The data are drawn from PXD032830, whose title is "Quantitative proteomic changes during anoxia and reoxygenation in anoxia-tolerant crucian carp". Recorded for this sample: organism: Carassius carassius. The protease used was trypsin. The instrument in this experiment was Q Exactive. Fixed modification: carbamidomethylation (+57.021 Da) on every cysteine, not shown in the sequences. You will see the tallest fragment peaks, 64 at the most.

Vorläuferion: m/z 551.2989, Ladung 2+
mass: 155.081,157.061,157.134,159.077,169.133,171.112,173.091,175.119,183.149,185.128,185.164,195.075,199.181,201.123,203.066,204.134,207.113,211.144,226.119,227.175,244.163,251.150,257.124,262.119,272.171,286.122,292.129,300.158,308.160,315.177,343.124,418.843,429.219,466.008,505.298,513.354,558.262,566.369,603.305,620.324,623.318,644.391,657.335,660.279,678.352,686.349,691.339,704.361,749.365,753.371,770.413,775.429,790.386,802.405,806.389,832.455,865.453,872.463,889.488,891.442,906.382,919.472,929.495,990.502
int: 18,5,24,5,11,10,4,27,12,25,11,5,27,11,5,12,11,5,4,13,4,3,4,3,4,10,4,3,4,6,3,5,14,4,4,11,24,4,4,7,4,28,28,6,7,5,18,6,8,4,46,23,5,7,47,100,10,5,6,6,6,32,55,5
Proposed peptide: ATPGMMIRPK
ID confidence: high
Monoisotopic mass: 1100.5835 Da
Cleavage: one end was not made by the enzyme
Residues the ladder does not order: A1-T2, I7-R8, P9-K10
Peak labels:
- 244.163: y2 +PK
- 513.354: y4 +IR
- 644.391: y5 +M
- 775.429: y6 +M
- 832.455: y7 +G
- 929.495: y8 +P
- 173.091: b2 +AT
- 155.081: b2-H2O
- 286.122: internal PGM
- 686.349: internal PGMMIR